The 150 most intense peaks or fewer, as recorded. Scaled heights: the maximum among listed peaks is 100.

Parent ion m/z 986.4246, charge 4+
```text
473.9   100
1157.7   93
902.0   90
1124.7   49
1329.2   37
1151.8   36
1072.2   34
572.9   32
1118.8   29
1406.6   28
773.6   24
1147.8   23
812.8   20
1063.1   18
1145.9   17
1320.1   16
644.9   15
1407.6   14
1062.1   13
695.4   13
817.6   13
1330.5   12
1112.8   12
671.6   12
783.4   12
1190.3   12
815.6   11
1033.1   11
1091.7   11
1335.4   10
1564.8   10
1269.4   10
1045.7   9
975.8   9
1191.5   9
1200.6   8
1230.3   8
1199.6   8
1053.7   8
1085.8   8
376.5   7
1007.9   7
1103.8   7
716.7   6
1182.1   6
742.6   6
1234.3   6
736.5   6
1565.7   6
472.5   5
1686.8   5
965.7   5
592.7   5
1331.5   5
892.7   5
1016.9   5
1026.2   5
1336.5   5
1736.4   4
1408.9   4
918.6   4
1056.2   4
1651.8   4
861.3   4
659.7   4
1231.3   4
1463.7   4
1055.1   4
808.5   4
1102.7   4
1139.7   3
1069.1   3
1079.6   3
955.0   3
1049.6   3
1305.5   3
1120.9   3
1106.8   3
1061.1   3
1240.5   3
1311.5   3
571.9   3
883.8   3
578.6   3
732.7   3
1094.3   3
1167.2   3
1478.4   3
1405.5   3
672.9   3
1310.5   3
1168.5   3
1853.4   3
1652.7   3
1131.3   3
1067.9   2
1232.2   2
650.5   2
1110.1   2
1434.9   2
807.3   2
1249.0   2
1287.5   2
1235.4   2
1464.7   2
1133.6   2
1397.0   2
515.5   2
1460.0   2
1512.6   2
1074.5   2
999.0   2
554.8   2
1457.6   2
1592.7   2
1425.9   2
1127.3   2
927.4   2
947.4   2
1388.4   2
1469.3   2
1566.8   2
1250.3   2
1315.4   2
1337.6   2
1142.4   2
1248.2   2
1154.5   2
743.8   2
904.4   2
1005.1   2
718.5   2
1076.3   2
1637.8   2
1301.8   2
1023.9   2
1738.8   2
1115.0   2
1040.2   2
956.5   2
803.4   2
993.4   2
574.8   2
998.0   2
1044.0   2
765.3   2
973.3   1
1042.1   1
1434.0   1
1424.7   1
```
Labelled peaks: 376.5 (y1), 572.9 (y3), 592.7 (b3), 671.6 (y4), 812.8 (b5), 975.8 (b6), 1045.7 (y17++), 1147.8 (b8), 1190.3 (y20++), 1269.4 (y22++), 1564.8 (b13), 1565.7 (b13 iso1)
Proposed sequence: [TMT6plex]-C[Carbamidomethyl]SDGYYGDSTAGTSSDC[Carbamidomethyl]QPC[Carbamidomethyl]PC[Carbamidomethyl]PGGSSC[Carbamidomethyl]AVVPK[TMT6plex] [almost certain, 98%]
Elemental formula: C154[13C]8H250N42[15N]2O60S5; Calculated monoisotopic mass: 3941.6677 Da; Mass error: +0.4 ppm; Matched intensity: 12%; Backbone bonds with an ion: 10 of 32; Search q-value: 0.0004; From protein: Laminin subunit gamma-1 (LAMC1, P11047); Precursor neutral mass: 3941.669 Da

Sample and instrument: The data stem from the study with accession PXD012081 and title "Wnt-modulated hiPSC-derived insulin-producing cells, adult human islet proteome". This one is from Homo sapiens. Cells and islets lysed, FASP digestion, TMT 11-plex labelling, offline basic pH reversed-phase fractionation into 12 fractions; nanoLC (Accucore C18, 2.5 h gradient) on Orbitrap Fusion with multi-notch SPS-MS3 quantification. Conditions of this sample: run type: fraction series; material: hiPSC-derived pancreatic endocrine cells and adult pancreatic islets (mixed in TMT pool); extract: basic pH reversed-phase peptide fraction. Protease: trypsin. The mass spectrometer used was Orbitrap Fusion, with CID as the fragmentation method. Fragment m/z values are accurate only to about 0.5.